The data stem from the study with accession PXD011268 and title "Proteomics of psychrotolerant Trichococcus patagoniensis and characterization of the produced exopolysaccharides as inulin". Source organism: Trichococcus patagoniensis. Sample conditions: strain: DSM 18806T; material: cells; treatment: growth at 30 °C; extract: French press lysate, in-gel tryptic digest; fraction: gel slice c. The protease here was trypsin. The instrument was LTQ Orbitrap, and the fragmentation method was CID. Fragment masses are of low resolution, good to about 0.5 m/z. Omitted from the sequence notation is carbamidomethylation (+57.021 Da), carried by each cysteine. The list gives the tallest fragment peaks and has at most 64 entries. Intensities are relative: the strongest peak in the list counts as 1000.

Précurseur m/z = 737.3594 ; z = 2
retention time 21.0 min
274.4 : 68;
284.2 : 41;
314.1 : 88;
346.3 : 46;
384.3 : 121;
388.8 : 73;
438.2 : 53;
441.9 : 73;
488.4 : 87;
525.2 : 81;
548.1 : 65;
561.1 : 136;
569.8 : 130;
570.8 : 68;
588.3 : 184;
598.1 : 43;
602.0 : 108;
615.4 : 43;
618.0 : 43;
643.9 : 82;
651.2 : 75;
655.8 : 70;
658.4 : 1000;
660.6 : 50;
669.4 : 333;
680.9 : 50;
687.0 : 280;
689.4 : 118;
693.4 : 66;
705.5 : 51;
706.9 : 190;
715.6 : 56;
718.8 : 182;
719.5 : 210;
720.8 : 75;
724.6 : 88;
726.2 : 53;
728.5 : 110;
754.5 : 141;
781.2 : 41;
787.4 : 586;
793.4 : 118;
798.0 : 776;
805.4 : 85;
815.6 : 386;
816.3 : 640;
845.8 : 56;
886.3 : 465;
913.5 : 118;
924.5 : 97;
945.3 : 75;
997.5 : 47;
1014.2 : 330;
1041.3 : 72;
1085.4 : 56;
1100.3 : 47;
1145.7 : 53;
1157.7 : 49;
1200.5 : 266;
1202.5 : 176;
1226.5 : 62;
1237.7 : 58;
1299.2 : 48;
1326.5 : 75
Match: ATVGMQVEPGDDVR (confidence 0.99)
Modified residues: none
Bond coverage: 9 of 13
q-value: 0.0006
Protein: Pseudouridine synthase (C8U37_11830, A0A2T5IEI8)
Location: 34-47
Neutral mass: 1472.704 Da
Stretches of unproven order: A1-T2, G4-M5, G10-D11, V13-R14
Fragment ions:
ion	m/z
y5	561.1
y6	658.4
y7	787.4
y8	886.3
y9	1014.2
y11	1202.5
y11 2+	602.0
y12 2+	651.2
b6	588.3
b7	687.0
b8	816.3
b9	913.5
b11	1085.4
b12	1200.5
y9-NH3	997.5
b7-H2O	669.4
parent-H2O 2+	728.5